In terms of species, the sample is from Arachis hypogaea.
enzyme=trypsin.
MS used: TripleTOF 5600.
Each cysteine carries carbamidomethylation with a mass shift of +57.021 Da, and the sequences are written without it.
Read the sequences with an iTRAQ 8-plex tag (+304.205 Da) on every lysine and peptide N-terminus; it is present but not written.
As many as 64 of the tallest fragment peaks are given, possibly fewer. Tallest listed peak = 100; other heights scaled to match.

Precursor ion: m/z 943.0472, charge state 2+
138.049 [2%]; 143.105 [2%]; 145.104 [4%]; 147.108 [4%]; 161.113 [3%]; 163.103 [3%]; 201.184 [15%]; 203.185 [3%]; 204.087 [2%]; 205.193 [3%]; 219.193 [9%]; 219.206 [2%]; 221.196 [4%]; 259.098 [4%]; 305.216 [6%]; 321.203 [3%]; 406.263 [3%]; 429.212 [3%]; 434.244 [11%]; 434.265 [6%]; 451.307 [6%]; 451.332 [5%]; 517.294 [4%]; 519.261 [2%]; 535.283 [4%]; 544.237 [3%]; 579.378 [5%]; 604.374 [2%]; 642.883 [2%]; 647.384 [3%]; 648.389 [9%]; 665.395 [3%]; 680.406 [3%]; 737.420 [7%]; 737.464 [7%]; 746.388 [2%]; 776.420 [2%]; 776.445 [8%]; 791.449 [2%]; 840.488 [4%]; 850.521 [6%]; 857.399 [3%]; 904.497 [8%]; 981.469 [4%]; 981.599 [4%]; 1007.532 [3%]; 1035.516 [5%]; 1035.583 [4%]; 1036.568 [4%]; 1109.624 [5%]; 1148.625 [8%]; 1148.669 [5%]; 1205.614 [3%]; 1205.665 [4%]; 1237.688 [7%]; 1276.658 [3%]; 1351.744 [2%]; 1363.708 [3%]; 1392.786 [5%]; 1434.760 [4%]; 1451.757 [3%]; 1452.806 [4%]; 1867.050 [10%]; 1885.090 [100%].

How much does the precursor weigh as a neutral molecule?
In daltons, 1884.080, from (m/z − 1.00728) × 2.

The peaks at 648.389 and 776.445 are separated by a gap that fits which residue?
Peak-to-peak difference 128.056; matches glutamine (Q), residue mass 128.059.

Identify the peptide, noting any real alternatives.
ETLQQMLGTGAK
Match confidence: 98%

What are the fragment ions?
648.389 is b3, 776.445 is b4, 904.497 is b5, 1148.625 is b7, 1237.688 is y9, 850.521 is y6, 579.378 is y3, 1109.624 is y8, 1434.760 is b11, 517.294 is b2-18, 1205.665 is b8, 1363.708 is b10, 406.263 is a1

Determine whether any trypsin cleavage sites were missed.
None were missed.

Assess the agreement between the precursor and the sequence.
The theoretical m/z is 943.0373, which gives an error of +10.5 ppm.